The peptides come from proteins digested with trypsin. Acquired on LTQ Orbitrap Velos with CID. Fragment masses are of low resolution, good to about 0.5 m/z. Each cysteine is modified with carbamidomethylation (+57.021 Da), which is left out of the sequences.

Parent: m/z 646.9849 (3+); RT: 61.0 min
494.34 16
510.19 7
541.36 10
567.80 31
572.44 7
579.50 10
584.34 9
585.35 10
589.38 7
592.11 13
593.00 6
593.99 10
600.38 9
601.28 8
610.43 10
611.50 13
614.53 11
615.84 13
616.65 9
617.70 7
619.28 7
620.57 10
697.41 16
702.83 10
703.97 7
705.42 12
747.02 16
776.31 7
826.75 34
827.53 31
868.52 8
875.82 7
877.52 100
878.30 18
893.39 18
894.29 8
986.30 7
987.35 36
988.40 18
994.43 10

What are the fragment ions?
  592.11 y5
  705.42 y6
  893.39 y8
  994.43 y9
  697.41 y12(2+)
  747.02 y13(2+)
  826.75 y14(2+)
  877.52 y15(2+)
  585.35 y15(3+)
  868.52 y15-H2O(2+)
  593.00 y5 M+1
  894.29 y8 M+1

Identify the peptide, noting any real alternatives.
GQTCVVHYTGMLEDGK[+8.0142]K[+8.0142] (99%)

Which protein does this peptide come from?
Peptidyl-prolyl cis-trans isomerase FKBP1A (FKBP1A, P62942), residues 20 to 36.

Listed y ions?
y5, y6, y8, y9, y12, y13, y14 and y15.

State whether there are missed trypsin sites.
Missed sites: 0.

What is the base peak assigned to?
mz=877.52; ion=y15(2+); description=the last 15 residues (TCVVHYTGMLEDGKK), charge 2+